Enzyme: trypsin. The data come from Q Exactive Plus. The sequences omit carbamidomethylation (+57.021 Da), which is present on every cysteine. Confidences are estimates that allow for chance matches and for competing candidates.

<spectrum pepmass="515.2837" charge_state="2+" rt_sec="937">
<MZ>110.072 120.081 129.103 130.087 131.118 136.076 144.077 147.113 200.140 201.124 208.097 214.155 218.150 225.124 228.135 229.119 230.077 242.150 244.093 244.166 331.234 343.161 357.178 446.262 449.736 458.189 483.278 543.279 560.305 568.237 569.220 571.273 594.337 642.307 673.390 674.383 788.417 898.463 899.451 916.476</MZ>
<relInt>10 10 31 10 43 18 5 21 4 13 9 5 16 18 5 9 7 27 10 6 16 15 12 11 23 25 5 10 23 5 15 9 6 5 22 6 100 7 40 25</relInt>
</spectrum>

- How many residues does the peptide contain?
  The peptide is 9 residues long.

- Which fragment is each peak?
  y1 +K (147.113) | y2 +A (218.150) | y3 +L (331.234) | y4 +D (446.262) | y5 +N (560.305) | y6 +I (673.390) | y7 +D (788.417) | y8 +Q (916.476) | b2 +IQ (242.150) | b3 +D (357.178) | y1-H2O (129.103) | y1-NH3 (130.087) | y2-H2O (200.140) | y2-NH3 (201.124) | y5-NH3 (543.279) | y8-H2O (898.463) | y8-NH3 (899.451) | y8-H2O^2+ (449.736) | b2-NH3 (225.124) | a2 (214.155) | int IN (228.135) | int DI (229.119) | int ND (230.077) | int QD (244.093) | int DIN (343.161) | int DIND (458.189)

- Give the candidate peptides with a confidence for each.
  IQDINDLAK, probability 99%

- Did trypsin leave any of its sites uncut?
  No missed cleavages.

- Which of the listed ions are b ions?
  b2 and b3.

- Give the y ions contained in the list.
  y1, y2, y3, y4, y5, y6, y7 and y8.